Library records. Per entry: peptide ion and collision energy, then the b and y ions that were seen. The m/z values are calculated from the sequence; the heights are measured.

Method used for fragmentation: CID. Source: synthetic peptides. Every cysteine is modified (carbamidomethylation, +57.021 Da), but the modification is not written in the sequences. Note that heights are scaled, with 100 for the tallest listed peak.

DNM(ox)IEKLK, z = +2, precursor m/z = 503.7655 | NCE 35
(147.1128,3.5) y1
(230.0771,7.0) b2
(260.1969,12.3) y2
(377.1125,19.3) b3
(388.2918,21.1) y3
(389.2306,28.1) y6 2+
(446.2520,100.0) y7 2+
(490.1966,7.0) b4
(517.3344,14.0) y4
(619.2392,10.5) b5
(630.4185,28.1) y5
(747.3342,5.3) b6
(777.4539,10.5) y6
(860.4182,22.8) b7

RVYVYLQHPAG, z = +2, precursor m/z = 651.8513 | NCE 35
(244.1292,25.0) y3
(381.1881,6.0) y4
(397.7316,3.0) b6 2+
(419.2401,9.0) b3
(461.7609,1.0) b7 2+
(509.2467,2.0) y5
(518.3085,6.0) b4
(524.2665,1.0) y9 2+
(530.2903,47.0) b8 2+
(573.8007,1.0) y10 2+
(578.8167,19.0) b9 2+
(614.3353,80.0) b10 2+
(622.3307,7.0) y6
(681.3719,7.0) b5
(785.3940,5.0) y7
(794.4559,12.0) b6
(884.4625,9.0) y8
(922.5145,63.0) b7
(1059.5735,100.0) b8

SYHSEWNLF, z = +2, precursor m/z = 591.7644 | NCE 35
(279.1703,6.0) y2
(388.1616,1.0) b3
(393.2133,2.0) y3
(452.6828,3.0) b7 2+
(509.2249,100.0) b8 2+
(548.2484,5.0) y8 2+
(579.2925,2.0) y4
(604.2361,3.0) b5
(790.3155,5.0) b6
(904.3584,14.0) b7
(1017.4424,25.0) b8

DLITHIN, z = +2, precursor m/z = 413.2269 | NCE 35
(133.0608,4.0) y1
(229.1183,52.0) b2
(246.1448,4.0) y2
(299.1714,3.0) y5 2+
(342.2024,30.0) b3
(347.2001,2.0) b6 2+
(355.7134,4.0) y6 2+
(383.2037,5.0) y3
(443.2500,3.0) b4
(484.2514,64.0) y4
(580.3090,5.0) b5
(597.3355,100.0) y5
(693.3930,11.0) b6

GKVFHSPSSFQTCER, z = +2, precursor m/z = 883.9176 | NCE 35
(285.1921,6.0) b3
(304.1616,1.0) y2
(377.2057,2.0) b7 2+
(432.2605,5.0) b4
(464.1922,2.0) y3
(507.7191,1.0) y8 2+
(537.7720,2.0) b10 2+
(556.2455,14.0) y9 2+
(565.2399,5.0) y4
(569.3195,31.0) b5
(599.7615,1.0) y10 2+
(652.3251,2.0) b12 2+
(656.3515,27.0) b6
(668.2910,8.0) y11 2+
(693.2985,6.0) y5
(741.8251,13.0) y12 2+
(753.4042,3.0) b7
(791.3594,15.0) y13 2+
(796.8618,2.0) b14 2+
(840.4363,16.0) b8
(855.4069,6.0) y14 2+
(927.4683,4.0) b9
(1014.4309,4.0) y8
(1074.5367,3.0) b10
(1111.4836,100.0) y9
(1198.5157,66.0) y10
(1202.5953,3.0) b11
(1303.6429,2.0) b12
(1335.5746,26.0) y11
(1482.6431,9.0) y12
(1592.7162,3.0) b14

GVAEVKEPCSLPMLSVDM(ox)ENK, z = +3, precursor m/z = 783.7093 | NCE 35
(261.1557,2.0) y2
(357.1768,3.0) b4
(376.1682,2.0) y6 2+
(390.1983,2.0) y3
(456.2453,8.0) b5
(485.7368,2.0) b9 2+
(529.2527,4.0) b10 2+
(537.2337,2.0) y4
(584.3402,2.0) b6
(585.7948,24.0) b11 2+
(590.2728,100.0) y10 2+
(634.3212,4.0) b12 2+
(646.8149,2.0) y11 2+
(652.2607,9.0) y5
(690.3309,4.0) y12 2+
(699.8414,5.0) b13 2+
(713.3828,7.0) b7
(751.3291,8.0) y6
(756.3835,15.0) b14 2+
(770.3462,1.0) y13 2+
(799.8995,3.0) b15 2+
(810.4356,2.0) b8
(818.8726,9.0) y14 2+
(838.3611,13.0) y7
(849.4337,4.0) b16 2+
(883.3939,7.0) y15 2+
(906.9471,3.0) b17 2+
(947.4414,15.0) y16 2+
(951.4452,4.0) y8
(970.4662,2.0) b9
(980.4648,5.0) b18 2+
(996.9756,9.0) y17 2+
(1044.9862,7.0) b19 2+
(1057.4983,6.0) b10
(1061.4968,6.0) y18 2+
(1082.4857,3.0) y9
(1097.0154,12.0) y19 2+
(1102.0076,3.0) b20 2+
(1170.5823,42.0) b11
(1179.5385,48.0) y10

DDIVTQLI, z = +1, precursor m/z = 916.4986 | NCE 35
(344.1452,1.0) b3
(373.2445,2.0) y3
(443.2137,4.0) b4
(474.2922,4.0) y4
(544.2613,4.0) b5
(573.3607,4.0) y5
(672.3199,19.0) b6
(686.4447,4.0) y6
(785.4039,100.0) b7
(801.4716,2.0) y7

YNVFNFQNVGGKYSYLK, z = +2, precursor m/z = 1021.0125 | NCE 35
(377.1819,11.0) b3
(423.2602,8.0) y3
(458.2504,2.0) y8 2+
(507.7846,2.0) y9 2+
(510.2922,17.0) y4
(524.2504,4.0) b4
(638.2933,8.0) b5
(673.3555,33.0) y5
(702.3695,6.0) y12 2+
(759.3910,18.0) y13 2+
(766.3701,1.0) b13 2+
(785.3617,10.0) b6
(801.4505,12.0) y6
(809.8860,2.0) b14 2+
(832.9252,74.0) y14 2+
(858.4720,20.0) y7
(882.4594,48.0) y15 2+
(891.4177,5.0) b15 2+
(913.4203,10.0) b7
(915.4935,100.0) y8
(939.4809,20.0) y16 2+
(947.9598,7.0) b16 2+
(1014.5618,10.0) y9
(1027.4633,2.0) b8
(1126.5316,23.0) b9
(1128.6047,54.0) y10
(1183.5531,4.0) b10
(1240.5746,22.0) b11
(1256.6633,33.0) y11
(1368.6696,7.0) b12
(1403.7318,41.0) y12
(1517.7747,32.0) y13
(1531.7328,13.0) b13
(1618.7649,7.0) b14
(1664.8431,13.0) y14
(1763.9115,3.0) y15
(1781.8282,9.0) b15
(1894.9122,3.0) b16

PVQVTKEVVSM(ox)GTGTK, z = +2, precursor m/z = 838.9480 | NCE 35
(325.1870,50.0) b3
(424.2554,40.0) b4
(463.2511,20.0) y5
(525.3031,30.0) b5
(610.2865,20.0) y6
(653.3981,30.0) b6
(697.3185,90.0) y7
(740.8875,70.0) y14 2+
(782.4407,40.0) b7
(790.4216,30.0) y15 2+
(796.3869,70.0) y8
(881.5091,60.0) b8
(895.4553,50.0) y9
(980.5775,100.0) b9
(1024.4979,100.0) y10
(1067.6095,20.0) b10
(1152.5929,60.0) y11
(1214.6449,10.0) b11
(1253.6406,80.0) y12
(1352.7090,30.0) y13

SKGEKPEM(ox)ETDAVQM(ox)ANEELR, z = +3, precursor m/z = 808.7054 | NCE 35
(288.2030,14.0) y2
(314.1767,1.0) b6 2+
(366.1878,4.0) y6 2+
(402.1983,7.0) b4
(417.2456,11.0) y3
(439.7055,5.0) y7 2+
(452.2157,2.0) b8 2+
(503.7347,18.0) y8 2+
(516.7369,6.0) b9 2+
(530.2933,20.0) b5
(546.2882,15.0) y4
(553.2690,8.0) y9 2+
(567.2608,6.0) b10 2+
(588.7875,5.0) y10 2+
(624.7743,20.0) b11 2+
(627.3461,3.0) b6
(646.3010,12.0) y11 2+
(660.3311,66.0) y5
(696.8248,8.0) y12 2+
(709.8270,69.0) b13 2+
(731.3682,63.0) y6
(756.3887,10.0) b7
(761.3461,6.0) y13 2+
(773.8563,66.0) b14 2+
(834.8638,3.0) y14 2+
(847.3740,35.0) b15 2+
(878.4036,64.0) y7
(882.8926,31.0) b16 2+
(899.3851,1.0) y15 2+
(903.4241,5.0) b8
(939.9141,20.0) b17 2+
(947.9115,24.0) y16 2+
(1004.4354,20.0) b18 2+
(1006.4622,100.0) y8
(1011.9590,5.0) y17 2+
(1032.4667,6.0) b9
(1068.9567,31.0) b19 2+
(1076.4802,4.0) y18 2+
(1104.9910,25.0) y19 2+
(1105.5306,53.0) y9
(1125.4987,26.0) b20 2+
(1133.5143,4.0) b10
(1176.5677,17.0) y10
(1248.5413,8.0) b11
(1291.5947,7.0) y11
(1319.5784,9.0) b12
(1392.6423,2.0) y12
(1418.6467,17.0) b13
(1546.7053,2.0) b14

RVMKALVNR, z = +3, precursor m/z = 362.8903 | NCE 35
(175.1190,7.0) y1
(251.1608,8.0) y4 2+
(256.1768,5.0) b2
(258.1598,2.0) b4 2+
(286.6794,8.0) y5 2+
(289.1619,26.0) y2
(293.6783,38.0) b5 2+
(350.7269,28.0) y6 2+
(387.2173,28.0) b3
(388.2303,100.0) y3
(399.7545,4.0) b7 2+
(416.2471,1.0) y7 2+
(456.7760,2.0) b8 2+
(465.7813,5.0) y8 2+
(501.3144,47.0) y4
(515.3123,56.0) b4
(572.3515,25.0) y5
(586.3494,9.0) b5
(700.4464,1.0) y6

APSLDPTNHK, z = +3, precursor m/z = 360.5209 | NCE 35
(147.1128,1.0) y1
(169.0972,6.0) b2
(298.6612,100.0) y5 2+
(398.2146,2.0) y3
(412.7167,9.0) y7 2+
(456.2327,43.0) y8 2+
(467.2249,2.0) b9 2+
(484.2402,38.0) b5
(504.7591,24.0) y9 2+
(596.3151,3.0) y5
(711.3420,1.0) y6